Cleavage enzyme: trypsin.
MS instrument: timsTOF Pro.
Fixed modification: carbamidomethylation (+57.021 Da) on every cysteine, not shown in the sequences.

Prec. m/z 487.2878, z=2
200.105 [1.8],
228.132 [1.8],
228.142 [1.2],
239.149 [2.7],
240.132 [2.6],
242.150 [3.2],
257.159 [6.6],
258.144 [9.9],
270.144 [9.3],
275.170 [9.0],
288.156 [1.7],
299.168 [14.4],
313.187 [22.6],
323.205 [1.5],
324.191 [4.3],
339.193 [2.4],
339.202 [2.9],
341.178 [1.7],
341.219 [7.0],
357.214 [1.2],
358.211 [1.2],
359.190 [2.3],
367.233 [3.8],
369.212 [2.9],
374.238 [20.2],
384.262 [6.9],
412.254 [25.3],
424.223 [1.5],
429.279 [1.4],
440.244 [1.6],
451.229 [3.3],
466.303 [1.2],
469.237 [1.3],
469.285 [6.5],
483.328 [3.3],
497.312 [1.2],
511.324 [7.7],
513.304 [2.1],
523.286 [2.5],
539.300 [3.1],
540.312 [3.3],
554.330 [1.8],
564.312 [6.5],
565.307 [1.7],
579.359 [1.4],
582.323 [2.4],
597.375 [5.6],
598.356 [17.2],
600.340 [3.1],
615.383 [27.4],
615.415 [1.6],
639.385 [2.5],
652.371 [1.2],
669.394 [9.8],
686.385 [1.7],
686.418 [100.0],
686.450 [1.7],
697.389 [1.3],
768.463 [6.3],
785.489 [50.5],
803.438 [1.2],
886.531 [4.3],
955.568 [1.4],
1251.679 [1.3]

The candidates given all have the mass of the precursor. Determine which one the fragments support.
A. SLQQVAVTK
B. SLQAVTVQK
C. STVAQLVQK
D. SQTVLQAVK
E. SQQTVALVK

C: STVAQLVQK.

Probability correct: 0.99
Annotated peaks:
m/z 275.17: y2
m/z 374.24: y3
m/z 615.38: y5
m/z 686.42: y6
m/z 785.49: y7
m/z 886.53: y8
m/z 288.16: b3
m/z 359.19: b4
m/z 600.34: b6
m/z 257.16: y2-H2O
m/z 258.14: y2-NH3
m/z 357.21: y3-NH3
m/z 598.36: y5-NH3
m/z 669.39: y6-NH3
m/z 768.46: y7-NH3
m/z 270.14: b3-H2O
m/z 341.18: b4-H2O
m/z 469.24: b5-H2O
m/z 582.32: b6-H2O
m/z 200.11: internal-AQ
m/z 228.13: internal-VQ
m/z 242.15: internal-QL
m/z 313.19: internal-AQL
m/z 341.22: internal-QLV
m/z 412.25: internal-VAQL